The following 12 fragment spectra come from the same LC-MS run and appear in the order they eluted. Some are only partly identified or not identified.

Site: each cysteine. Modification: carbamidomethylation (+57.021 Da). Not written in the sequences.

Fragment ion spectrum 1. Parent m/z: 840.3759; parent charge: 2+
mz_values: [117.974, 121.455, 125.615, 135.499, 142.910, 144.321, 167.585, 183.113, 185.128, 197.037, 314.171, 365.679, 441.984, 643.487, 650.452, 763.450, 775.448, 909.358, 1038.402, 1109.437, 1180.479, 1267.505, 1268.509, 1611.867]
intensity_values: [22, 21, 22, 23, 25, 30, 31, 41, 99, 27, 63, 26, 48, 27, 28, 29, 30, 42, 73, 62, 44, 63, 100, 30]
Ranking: {"IAEVSAAESDCESSPK": "90%"}
Explained peaks: 909.358 [y8], 1038.402 [y9], 1109.437 [y10], 1180.479 [y11], 1267.505 [y12], 185.128 [b2], 314.171 [b3]

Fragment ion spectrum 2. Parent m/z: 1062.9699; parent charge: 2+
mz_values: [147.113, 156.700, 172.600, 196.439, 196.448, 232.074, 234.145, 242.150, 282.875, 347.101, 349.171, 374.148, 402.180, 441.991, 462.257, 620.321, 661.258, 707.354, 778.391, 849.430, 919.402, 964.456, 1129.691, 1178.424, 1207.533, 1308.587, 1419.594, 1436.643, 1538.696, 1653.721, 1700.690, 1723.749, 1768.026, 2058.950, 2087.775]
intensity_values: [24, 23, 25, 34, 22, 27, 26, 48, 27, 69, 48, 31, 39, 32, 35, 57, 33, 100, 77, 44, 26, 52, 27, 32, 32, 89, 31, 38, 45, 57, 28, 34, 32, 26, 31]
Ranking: {"AAVCADTQTNEDAASGTLSDK": "99%"}
Explained peaks: 147.113 [y1], 349.171 [y3], 462.257 [y4], 620.321 [y6], 707.354 [y7], 778.391 [y8], 849.430 [y9], 964.456 [y10], 1207.533 [y12], 1308.587 [y13], 1436.643 [y14], 1723.749 [y17], 242.150 [b3], 402.180 [b4], 232.074 [int CA], 347.101 [int CAD]

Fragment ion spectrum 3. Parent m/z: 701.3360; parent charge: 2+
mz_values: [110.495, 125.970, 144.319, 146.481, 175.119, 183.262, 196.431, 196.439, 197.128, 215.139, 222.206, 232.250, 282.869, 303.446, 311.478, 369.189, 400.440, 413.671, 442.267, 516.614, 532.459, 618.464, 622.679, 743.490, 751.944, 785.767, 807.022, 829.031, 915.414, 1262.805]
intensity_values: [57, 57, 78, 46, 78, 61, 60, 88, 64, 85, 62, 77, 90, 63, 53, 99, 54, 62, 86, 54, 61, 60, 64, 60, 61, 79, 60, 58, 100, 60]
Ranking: not identified

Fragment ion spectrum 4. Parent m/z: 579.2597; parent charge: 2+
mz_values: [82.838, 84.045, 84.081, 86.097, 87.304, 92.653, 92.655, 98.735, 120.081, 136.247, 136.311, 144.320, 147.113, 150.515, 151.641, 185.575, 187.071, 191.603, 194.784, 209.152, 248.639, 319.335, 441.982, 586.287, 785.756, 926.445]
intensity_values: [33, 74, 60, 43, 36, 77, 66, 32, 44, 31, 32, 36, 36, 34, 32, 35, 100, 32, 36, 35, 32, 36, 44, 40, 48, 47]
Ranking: no confident match

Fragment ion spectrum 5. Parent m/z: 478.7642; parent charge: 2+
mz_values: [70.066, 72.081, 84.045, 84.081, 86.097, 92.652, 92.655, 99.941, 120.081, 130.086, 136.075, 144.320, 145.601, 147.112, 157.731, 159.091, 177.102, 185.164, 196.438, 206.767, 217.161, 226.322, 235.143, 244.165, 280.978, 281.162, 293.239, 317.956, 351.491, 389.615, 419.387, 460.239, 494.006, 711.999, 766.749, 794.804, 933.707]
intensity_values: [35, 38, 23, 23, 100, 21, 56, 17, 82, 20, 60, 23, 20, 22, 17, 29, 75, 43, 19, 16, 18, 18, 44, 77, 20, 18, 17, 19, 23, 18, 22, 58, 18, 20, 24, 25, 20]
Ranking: no reliable match

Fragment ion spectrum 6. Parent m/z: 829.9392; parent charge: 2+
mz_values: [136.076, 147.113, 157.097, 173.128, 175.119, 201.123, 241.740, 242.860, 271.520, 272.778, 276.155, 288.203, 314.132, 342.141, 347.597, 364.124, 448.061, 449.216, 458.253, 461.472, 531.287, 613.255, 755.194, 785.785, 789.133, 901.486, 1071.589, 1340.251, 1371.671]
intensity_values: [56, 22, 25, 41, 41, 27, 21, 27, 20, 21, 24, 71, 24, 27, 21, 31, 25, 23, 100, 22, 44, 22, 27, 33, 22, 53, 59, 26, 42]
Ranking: none found

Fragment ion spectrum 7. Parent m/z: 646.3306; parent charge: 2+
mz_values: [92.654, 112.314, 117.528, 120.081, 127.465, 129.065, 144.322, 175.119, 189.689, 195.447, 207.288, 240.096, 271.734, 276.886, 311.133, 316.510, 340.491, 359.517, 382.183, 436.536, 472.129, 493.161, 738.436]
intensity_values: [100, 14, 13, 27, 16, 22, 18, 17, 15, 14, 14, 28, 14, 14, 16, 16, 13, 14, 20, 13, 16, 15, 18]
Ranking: no reliable match

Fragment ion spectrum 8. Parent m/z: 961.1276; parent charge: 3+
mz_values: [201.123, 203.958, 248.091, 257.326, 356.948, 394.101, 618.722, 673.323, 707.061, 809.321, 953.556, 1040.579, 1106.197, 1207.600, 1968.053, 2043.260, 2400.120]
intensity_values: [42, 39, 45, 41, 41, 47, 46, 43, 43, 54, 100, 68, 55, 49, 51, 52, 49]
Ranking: {"LSGAGVDDPAQQEDNWSASPINQVVQR": "60%"}
Explained peaks: 953.556 [y8], 1040.579 [y9], 201.123 [b2]

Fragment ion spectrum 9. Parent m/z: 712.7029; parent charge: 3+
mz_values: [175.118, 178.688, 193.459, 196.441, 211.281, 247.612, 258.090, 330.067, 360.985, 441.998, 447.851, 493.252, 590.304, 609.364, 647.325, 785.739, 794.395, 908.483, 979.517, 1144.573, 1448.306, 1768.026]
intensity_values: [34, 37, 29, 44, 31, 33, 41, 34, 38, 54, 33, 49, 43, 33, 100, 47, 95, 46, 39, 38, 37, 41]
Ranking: unidentified

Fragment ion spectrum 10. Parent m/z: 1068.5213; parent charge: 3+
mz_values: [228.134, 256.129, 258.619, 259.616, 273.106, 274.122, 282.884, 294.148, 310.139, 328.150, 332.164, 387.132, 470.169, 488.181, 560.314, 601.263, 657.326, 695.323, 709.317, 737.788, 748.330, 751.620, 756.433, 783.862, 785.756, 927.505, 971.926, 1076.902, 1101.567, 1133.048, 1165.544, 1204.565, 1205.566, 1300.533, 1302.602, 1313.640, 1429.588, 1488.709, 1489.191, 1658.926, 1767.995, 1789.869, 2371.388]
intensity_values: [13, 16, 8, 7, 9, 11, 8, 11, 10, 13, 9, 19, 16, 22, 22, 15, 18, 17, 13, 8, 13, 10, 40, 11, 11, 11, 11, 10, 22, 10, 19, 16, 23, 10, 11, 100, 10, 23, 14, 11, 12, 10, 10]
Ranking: {"NLPASAQEFLTHDGYFVPDSSGNPVGSAVAR": "60%"}
Explained peaks: 560.314 [y6], 756.433 [y8], 927.505 [y10], 1101.567 [y12], 1313.640 [y14], 657.326 [y14++], 1488.709 [y29++], 228.134 [b2], 256.129 [int PAS]

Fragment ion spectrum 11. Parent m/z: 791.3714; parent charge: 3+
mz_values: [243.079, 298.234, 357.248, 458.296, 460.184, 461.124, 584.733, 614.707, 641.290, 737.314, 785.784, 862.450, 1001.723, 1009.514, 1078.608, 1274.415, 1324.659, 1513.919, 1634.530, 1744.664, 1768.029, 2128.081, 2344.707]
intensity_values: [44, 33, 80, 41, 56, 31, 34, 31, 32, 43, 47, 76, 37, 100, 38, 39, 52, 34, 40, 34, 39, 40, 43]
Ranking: {"MQEAMTQEVSDIFSDTTTPIK": "90%"}
Explained peaks: 357.248 [y3], 458.296 [y4], 862.450 [y8], 1009.514 [y9], 1324.659 [y12], 460.184 [b4], 243.079 [b2-NH3]

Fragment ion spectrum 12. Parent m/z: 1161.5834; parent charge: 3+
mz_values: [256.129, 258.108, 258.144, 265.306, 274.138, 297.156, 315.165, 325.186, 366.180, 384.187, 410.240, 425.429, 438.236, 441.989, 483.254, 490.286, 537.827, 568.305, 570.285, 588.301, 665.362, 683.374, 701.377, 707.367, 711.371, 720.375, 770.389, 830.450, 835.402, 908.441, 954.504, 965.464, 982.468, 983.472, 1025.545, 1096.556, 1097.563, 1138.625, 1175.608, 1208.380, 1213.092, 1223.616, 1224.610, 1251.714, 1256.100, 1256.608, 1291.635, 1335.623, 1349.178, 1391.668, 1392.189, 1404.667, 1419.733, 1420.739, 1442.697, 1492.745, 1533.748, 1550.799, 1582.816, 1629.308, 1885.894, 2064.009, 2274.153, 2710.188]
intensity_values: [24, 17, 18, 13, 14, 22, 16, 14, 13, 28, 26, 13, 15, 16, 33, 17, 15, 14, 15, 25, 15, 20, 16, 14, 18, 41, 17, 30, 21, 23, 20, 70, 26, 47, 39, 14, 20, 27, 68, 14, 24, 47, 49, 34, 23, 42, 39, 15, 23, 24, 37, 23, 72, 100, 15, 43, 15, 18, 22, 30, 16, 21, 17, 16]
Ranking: {"FVAVSHEALALLGLDGEEVQNDPLGPEYLSGSR": "90%"}
Explained peaks: 908.441 [y8], 965.464 [y9], 1175.608 [y11], 588.301 [y11++], 1404.667 [y13], 1533.748 [y29++], 770.389 [b7], 954.504 [b9], 1025.545 [b10], 1138.625 [b11], 1251.714 [b12], 1582.816 [b30++], 1256.100 [y24-H2O++], 1256.608 [y24-NH3++], 1392.189 [b27-H2O++], 258.144 [int AVS]

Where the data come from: The sample under study is from Sparus aurata. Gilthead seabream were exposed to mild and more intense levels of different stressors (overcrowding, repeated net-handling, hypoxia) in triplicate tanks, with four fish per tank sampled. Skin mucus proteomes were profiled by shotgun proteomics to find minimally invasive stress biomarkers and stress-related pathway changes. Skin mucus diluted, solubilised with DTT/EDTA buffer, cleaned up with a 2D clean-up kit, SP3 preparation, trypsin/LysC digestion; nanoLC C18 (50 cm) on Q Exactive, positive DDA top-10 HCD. Sample conditions: material: skin mucus; treatment: hypoxia. Cleavage enzyme: trypsin. The instrument in this experiment was Q Exactive.